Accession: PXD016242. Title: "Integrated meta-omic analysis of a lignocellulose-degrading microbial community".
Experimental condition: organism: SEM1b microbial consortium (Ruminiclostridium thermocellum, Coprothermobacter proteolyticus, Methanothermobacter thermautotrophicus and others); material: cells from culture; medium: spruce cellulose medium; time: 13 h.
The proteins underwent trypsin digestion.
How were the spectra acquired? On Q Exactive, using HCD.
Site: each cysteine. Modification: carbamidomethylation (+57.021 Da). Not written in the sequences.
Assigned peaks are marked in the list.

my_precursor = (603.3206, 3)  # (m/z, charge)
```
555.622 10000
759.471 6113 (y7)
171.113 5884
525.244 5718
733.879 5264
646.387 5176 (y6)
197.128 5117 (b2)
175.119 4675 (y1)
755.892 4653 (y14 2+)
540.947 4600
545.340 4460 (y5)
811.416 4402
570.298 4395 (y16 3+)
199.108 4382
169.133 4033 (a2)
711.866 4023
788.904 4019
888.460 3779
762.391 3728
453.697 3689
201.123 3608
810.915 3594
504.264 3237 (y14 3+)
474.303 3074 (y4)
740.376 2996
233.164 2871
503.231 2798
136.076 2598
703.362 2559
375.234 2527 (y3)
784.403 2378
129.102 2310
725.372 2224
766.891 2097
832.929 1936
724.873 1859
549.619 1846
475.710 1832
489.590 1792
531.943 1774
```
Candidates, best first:
1. VPTPTVSITDLTAVLSR with a calcium ion in place of two protons (+37.947 Da); the site is not settled, 90%
Precursor neutral mass: 1806.940 Da